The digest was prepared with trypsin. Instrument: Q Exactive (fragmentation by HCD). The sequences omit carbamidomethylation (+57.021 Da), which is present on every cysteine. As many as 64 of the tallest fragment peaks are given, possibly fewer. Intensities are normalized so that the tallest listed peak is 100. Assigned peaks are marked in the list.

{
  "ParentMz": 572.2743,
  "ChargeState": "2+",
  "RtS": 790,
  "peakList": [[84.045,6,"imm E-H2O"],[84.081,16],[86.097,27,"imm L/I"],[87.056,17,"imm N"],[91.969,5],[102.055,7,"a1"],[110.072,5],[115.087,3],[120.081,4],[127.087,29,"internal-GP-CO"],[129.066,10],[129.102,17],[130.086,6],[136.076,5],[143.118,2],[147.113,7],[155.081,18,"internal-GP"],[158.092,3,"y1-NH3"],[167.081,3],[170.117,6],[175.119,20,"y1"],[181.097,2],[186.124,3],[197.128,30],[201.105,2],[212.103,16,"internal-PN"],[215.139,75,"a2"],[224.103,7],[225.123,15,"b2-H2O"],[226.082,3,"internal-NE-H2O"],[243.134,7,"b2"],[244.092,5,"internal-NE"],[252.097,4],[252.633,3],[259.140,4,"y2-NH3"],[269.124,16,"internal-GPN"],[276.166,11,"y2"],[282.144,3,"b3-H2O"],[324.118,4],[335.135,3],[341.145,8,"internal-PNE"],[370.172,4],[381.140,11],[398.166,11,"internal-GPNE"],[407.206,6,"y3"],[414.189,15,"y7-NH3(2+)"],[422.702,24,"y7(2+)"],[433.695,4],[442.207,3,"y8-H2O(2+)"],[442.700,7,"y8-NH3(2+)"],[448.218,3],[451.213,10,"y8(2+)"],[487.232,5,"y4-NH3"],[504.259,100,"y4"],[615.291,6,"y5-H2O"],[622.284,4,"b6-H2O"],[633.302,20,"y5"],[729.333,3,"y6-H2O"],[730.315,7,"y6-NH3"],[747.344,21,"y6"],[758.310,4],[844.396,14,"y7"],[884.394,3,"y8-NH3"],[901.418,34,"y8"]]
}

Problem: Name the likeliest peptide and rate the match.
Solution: EIGPNEPMTR (90%)

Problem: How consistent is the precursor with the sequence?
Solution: Theory gives m/z 572.2768; the error is then -4.3 ppm.

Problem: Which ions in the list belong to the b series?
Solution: b2.